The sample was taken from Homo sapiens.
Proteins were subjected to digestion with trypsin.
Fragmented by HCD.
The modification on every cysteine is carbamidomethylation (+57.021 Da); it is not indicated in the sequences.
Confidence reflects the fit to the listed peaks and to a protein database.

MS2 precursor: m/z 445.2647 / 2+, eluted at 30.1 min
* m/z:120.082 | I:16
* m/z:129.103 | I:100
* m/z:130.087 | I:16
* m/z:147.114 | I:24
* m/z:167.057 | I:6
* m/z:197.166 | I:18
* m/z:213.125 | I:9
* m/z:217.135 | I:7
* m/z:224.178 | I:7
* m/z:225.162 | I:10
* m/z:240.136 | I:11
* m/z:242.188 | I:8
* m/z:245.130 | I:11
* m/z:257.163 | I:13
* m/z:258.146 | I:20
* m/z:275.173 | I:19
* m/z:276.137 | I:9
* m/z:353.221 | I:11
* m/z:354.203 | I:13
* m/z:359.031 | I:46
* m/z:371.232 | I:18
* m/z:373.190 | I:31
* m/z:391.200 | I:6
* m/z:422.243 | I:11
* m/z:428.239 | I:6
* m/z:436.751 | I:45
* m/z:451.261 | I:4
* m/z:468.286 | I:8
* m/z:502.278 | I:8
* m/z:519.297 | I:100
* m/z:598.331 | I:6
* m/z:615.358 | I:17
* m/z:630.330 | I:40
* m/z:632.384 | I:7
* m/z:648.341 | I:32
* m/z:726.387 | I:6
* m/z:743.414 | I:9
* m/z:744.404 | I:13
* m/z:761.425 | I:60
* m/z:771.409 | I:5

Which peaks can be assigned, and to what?
147.114: y1 +K; 275.173: y2 +Q; 422.243: y3 +F; 519.297: y4 +P; 648.341: y5 +E; 761.425: y6 +L; 242.188: b2 +KL; 371.232: b3 +E; 468.286: b4 +P; 615.358: b5 +F; 743.414: b6 +Q; 129.103: y1-H2O; 130.087: y1-NH3; 257.163: y2-H2O; 258.146: y2-NH3; 630.330: y5-H2O; 744.404: y6-NH3; 224.178: b2-H2O; 225.162: b2-NH3; 353.221: b3-H2O; 354.203: b3-NH3; 451.261: b4-NH3; 598.331: b5-NH3; 726.387: b6-NH3; 436.751: prec-NH3 2+; 217.135: int(PF-CO); 245.130: int(PF); 276.137: int(FQ); 373.190: int(PFQ); 120.082: F immonium

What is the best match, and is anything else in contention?
* KLEPFQK | 99%